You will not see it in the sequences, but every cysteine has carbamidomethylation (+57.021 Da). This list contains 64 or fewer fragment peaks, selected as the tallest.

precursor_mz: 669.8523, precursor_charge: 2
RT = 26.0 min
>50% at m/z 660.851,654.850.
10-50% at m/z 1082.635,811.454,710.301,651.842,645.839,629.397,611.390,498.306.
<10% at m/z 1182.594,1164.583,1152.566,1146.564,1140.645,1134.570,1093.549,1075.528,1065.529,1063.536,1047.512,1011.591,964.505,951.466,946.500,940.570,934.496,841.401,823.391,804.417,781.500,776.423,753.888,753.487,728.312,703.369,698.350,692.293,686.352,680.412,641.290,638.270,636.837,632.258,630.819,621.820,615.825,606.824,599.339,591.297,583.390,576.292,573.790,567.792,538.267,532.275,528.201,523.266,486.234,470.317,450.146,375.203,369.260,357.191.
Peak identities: y3 375.203; y4 528.201; y5 641.290; y6 728.312; y7 841.401; y10 1182.594; b3 369.260; b4 498.306; b5 611.390; b8 964.505; b9 1093.549; b10 1164.583; y3-H2O 357.191; y6-H2O 710.301; y7-H2O 823.391; y9-H2O 1065.529; b6-H2O 680.412; b8-H2O 946.500; b9-H2O 1075.528; b9-H2O 2+ 538.267; b10-H2O 1146.564; b10-H2O 2+ 573.790; a5 583.390; p-H2O 2+ 660.851
Candidate peptides: {"RVLELSLEEAR plus an aluminium ion in place of three protons (+23.958 Da), site not determined": 0.90}
Precursor neutral mass: 1337.690 Da

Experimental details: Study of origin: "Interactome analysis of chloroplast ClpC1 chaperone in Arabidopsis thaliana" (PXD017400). Source organism: Arabidopsis thaliana. Proteolysis was carried out with trypsin. The instrument used was Q Exactive.